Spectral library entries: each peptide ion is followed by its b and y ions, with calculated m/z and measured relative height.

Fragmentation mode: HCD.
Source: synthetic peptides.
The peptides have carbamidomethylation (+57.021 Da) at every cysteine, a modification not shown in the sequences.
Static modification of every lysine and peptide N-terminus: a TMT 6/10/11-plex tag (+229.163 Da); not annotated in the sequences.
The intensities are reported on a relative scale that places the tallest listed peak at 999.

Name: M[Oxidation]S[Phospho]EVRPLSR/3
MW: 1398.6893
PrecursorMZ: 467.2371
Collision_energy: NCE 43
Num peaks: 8
175.119 360 y1
236.648 130 y4²⁺
262.151 100 y2
314.698 60 y5²⁺
364.232 829 y6²⁺
375.235 120 y3
428.754 70 y7²⁺
472.288 999 y4

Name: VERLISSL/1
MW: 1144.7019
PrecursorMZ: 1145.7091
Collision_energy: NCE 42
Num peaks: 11
132.102 19 y1
219.134 38 y2
329.239 999 b1
458.281 845 b2
614.382 442 b3
688.435 154 y6
727.466 77 b4
817.478 38 y7
840.550 38 b5
927.582 38 b6
1014.615 77 b7

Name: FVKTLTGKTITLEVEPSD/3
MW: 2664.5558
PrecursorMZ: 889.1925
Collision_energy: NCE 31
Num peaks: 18
221.077 209 y2
318.130 999 y3
377.239 35 b1
447.172 46 y4
467.810 23 b4²⁺
476.307 23 b2
524.352 46 b5²⁺
574.876 23 b6²⁺
782.016 46 b8²⁺
832.539 70 b9²⁺
833.565 23 b3
939.605 128 b11²⁺
996.147 128 b12²⁺
1047.697 35 b5
1060.669 546 b13²⁺
1110.203 302 b14²⁺
1148.744 12 b6
1174.724 802 b15²⁺

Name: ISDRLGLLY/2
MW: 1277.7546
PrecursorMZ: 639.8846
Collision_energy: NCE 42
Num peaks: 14
182.081 282 y1
295.165 282 y2
343.254 434 b1
351.211 391 b4²⁺
430.286 195 b2
436.264 282 b6²⁺
492.806 326 b7²⁺
545.313 739 b3
549.348 130 b8²⁺
734.456 999 y6
849.483 152 y7
871.520 87 b6
936.515 565 y8
984.604 87 b7

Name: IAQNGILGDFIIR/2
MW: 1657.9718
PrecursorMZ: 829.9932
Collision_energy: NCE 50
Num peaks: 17
175.119 999 y1
288.203 150 y2
343.254 809 b1
401.287 70 y3
414.291 500 b2
542.350 390 b3
548.355 410 y4
656.393 250 b4
663.382 20 y5
713.414 549 b5
720.404 30 y6
826.498 140 b6
833.488 20 y7
939.582 20 b7
996.604 20 b8
1111.631 50 b9
1117.636 10 y10